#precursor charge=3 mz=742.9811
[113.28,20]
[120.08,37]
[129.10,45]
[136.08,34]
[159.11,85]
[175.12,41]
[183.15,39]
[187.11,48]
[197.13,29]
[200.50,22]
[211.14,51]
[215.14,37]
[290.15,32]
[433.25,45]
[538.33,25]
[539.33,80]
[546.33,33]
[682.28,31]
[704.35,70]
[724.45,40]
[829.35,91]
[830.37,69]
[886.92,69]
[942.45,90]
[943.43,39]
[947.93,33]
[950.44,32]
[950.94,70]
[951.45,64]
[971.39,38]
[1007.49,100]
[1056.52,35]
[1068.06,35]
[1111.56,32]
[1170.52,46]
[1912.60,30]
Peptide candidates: {"SVVAAGHDC(+57.02)C(+57.02)PMLFNYDDR": "99%"}
Chemical formula: C93H139N27O31S3 | Error: -3.5 ppm | Share of listed intensity explained: 37% | Source protein: Actin-related protein 2/3 complex subunit 1A (ARPC1A, Q92747) | Protein positions: 259-277 | Taxon: Homo sapiens | Observed mass: 2225.921 Da | Specificity: one end was not made by the enzyme | Order not fixed by the main ion series: S1-V2, A4-C10, P11-M12, Y16-D17
Ions assigned: {"y6+": 829.35, "y7+": 942.45, "a2+": 159.11, "b15++": 830.37, "b2+": 187.11, "y9+": 1170.52, "y1+": 175.12, "y16++": 971.39, "imm(F)": 120.08, "imm(Y)": 136.08, "y2+": 290.15, "y5+": 682.28}

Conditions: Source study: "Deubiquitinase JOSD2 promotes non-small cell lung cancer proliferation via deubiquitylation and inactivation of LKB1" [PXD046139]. The sample is from Homo sapiens. Proteins were cut into peptides with trypsin. Instrument and fragmentation method: Q Exactive Plus, HCD.